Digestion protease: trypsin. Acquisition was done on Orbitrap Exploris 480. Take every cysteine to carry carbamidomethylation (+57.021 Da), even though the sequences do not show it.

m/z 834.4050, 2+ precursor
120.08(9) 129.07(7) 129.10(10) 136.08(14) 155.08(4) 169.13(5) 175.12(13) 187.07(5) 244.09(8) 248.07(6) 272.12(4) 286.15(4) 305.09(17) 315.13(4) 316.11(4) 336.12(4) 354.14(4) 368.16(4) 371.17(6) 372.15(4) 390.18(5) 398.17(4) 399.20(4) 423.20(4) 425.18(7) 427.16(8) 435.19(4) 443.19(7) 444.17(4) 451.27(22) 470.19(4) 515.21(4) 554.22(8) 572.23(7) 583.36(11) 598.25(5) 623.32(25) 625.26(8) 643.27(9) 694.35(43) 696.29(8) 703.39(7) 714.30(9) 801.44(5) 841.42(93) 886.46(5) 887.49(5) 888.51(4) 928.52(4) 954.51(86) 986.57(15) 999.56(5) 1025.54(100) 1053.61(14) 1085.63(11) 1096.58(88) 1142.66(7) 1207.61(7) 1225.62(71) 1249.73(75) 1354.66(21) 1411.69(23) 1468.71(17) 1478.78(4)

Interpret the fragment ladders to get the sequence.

The precursor is at m/z 834.4050, its charge is 2+, and its neutral mass is 1666.795 Da.

y ions read from the C-terminal end; the starting point is water plus a proton (19.018):
y1 175.12: +156.10 = R
y3 451.27: +276.15 = perhaps L/I + Y (order unknown)
y5 623.32: +172.05 = perhaps D + G (order unknown)
y6 694.35: +71.03 = A
y7 841.42: +147.07 = F
y8 954.51: +113.09 = L/I
y9 1025.54: +71.03 = A
y10 1096.58: +71.04 = A
y11 1225.62: +129.04 = E
y12 1354.66: +129.04 = E
y13 1411.69: +57.03 = G
y14 1468.71: +57.02 = G
Whole peptide (MH+) minus the last y ion: 199.09 = perhaps A + Q (order unknown)

Reading from the N-terminal end, the b series starts at a proton (1.007):
b? 129.07: +128.06 = perhaps Q, or A + G (order unknown)
b? 443.19: +314.12 = perhaps Q + W (order unknown)
b? 572.23: +129.04 = E
b? 643.27: +71.04 = A
b? 714.30: +71.03 = A

Across the two ladders, b 129.07 to the complement of y 1468.71: 71.03 = A

The steps fix [128.06 Da]AGGEEAALFA[172.05 Da][276.15 Da]R, where a mass stands for residues that they leave open. I and L are not distinguished.

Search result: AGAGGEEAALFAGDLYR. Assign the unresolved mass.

128.06 Da is AG, whose residues add up to 128.059.
172.05 Da is GD, whose residues add up to 172.048.
276.15 Da is LY, whose residues add up to 276.147.
Whole peptide: calculated 1666.795 Da, measured 1666.795.

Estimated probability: 99%
Explained peaks: 175.12 [y(1)], 451.27 [y(3)], 623.32 [y(5)], 694.35 [y(6)], 841.42 [y(7)], 954.51 [y(8)], 1025.54 [y(9)], 1096.58 [y(10)], 1225.62 [y(11)], 1354.66 [y(12)], 1411.69 [y(13)], 1468.71 [y(14)], 129.07 [b(2)], 443.19 [b(6)], 572.23 [b(7)], 643.27 [b(8)], 714.30 [b(9)], 1207.61 [y(11)-H2O], 425.18 [b(6)-H2O], 554.22 [b(7)-H2O], 625.26 [b(8)-H2O], 696.29 [b(9)-H2O], 187.07 [internal GE], 244.09 [internal GGE], 272.12 [internal EAA], 315.13 [internal AGGE], 316.11 [internal GEE], 120.08 [imm F], 136.08 [imm Y]